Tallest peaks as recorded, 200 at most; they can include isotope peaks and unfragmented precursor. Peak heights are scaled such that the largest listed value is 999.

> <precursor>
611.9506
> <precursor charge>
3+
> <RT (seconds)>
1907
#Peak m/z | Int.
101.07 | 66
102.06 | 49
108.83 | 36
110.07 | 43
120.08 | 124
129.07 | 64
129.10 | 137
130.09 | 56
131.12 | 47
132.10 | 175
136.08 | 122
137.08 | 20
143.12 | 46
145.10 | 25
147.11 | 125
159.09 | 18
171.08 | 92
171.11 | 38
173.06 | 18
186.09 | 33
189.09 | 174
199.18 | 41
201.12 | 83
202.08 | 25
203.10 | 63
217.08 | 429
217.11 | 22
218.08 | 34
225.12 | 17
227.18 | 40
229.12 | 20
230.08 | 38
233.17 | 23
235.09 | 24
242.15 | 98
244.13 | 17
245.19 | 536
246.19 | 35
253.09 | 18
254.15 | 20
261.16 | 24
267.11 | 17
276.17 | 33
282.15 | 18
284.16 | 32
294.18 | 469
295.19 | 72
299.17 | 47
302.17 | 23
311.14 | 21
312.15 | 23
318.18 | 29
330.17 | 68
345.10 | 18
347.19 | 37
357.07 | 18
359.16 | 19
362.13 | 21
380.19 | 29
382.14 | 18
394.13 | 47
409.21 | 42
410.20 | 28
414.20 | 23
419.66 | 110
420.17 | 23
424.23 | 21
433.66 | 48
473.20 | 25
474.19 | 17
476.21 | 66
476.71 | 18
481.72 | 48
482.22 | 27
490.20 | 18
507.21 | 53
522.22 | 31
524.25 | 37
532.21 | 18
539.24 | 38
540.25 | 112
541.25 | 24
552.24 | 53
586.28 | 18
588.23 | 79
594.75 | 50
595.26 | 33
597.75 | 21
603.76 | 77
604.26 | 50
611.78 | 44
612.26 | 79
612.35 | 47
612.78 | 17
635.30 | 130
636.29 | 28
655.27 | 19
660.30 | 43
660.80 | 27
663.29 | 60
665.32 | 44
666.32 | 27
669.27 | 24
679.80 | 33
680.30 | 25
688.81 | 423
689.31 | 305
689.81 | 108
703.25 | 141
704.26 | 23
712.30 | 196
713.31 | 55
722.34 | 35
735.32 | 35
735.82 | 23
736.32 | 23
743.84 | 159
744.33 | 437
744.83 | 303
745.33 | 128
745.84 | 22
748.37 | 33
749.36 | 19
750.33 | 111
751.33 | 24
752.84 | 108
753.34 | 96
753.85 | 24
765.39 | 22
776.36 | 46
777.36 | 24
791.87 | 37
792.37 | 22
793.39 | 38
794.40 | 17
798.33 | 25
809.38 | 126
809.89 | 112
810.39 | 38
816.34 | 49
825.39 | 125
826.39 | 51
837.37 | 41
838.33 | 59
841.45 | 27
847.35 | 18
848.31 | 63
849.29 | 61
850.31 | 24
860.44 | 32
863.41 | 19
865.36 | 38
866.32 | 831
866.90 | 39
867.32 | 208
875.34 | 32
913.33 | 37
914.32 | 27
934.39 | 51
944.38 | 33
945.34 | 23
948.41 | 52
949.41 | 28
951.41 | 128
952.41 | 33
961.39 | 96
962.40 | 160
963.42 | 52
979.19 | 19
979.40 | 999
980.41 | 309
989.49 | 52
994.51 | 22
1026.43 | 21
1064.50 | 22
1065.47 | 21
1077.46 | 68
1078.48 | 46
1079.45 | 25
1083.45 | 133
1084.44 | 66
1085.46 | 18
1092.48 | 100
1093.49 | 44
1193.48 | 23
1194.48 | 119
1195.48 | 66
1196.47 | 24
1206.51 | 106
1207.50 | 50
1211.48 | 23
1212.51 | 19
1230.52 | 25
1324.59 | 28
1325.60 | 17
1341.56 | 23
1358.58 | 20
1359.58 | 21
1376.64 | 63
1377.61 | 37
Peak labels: 147.11 y1 +K, 294.18 y2 +F, 409.21 y3 +D, 540.25 y4 +M, 655.27 y5 +D, 712.30 y6 +G, 825.39 y7 +L, 481.72 y8²⁺ +H, 1077.46 y9 +D, 539.24 y9²⁺, 1206.51 y10 +E, 603.76 y10²⁺, 660.30 y11²⁺ +I, 688.81 y12²⁺ +G, 752.84 y13²⁺ +Q, 809.38 y14²⁺ +I, 866.90 y15²⁺ +D, 217.08 b2 +TD, 330.17 b3 +I, 129.10 y1-H2O, 130.09 y1-NH3, 276.17 y2-H2O, 594.75 y10-H2O²⁺, 1359.58 y12-NH3, 679.80 y12-H2O²⁺, 743.84 y13-H2O²⁺, 744.33 y13-NH3²⁺, 312.15 b3-H2O, 189.09 a2, 302.17 a3, 299.17 internal-IQG, 382.14 internal-EDH, 414.20 internal-DIQG, 101.07 Imm-Q, 102.06 Imm-E, 110.07 Imm-H, 120.08 Imm-F, 218.08 b2 M+1, 295.19 y2 M+1, 482.22 y8²⁺ M+1, 541.25 y4 M+1, 595.26 y10-H2O²⁺ M+1, 604.26 y10²⁺ M+1, 660.80 y11²⁺ M+1, 680.30 y12-H2O²⁺ M+1, 689.31 y12²⁺ M+1, 689.81 y12²⁺ M+2, 744.83 y13-NH3²⁺ M+1, 745.33 y13-NH3²⁺ M+2, 745.84 y13-NH3²⁺ M+3, 753.34 y13²⁺ M+1, 753.85 y13²⁺ M+2, 809.89 y14²⁺ M+1, 810.39 y14²⁺ M+2, 826.39 y7 M+1
Best match: TDIQGIEDHLGDMDFK
Match probability: 0.99
Modified residues: none | Molecular formula: C78H120N20O29S | Calculated monoisotopic mass: 1832.8251 Da | Explained intensity: 39% | Backbone bonds with an ion: 15 of 15 | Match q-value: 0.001 | Measured neutral mass: 1832.830 Da | Termini: one end was not made by the enzyme

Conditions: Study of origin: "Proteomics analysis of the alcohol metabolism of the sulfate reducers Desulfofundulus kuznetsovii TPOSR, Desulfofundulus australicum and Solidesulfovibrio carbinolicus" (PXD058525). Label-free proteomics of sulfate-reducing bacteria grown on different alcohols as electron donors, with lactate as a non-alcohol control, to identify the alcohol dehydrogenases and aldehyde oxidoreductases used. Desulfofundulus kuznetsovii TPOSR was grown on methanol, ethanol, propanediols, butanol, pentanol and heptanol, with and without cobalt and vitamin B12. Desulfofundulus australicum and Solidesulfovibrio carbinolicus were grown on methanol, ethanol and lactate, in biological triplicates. Sample conditions: organism: Desulfofundulus kuznetsovii; strain: TPOSR; material: cells; genotype: wild type; treatment: electron donor: lactate (control); dose: 20 mM; time: mid-exponential phase; setting: 55 °C. Enzymatic digestion was performed using trypsin. MS instrument: Orbitrap Exploris 480 | fragmentation: HCD.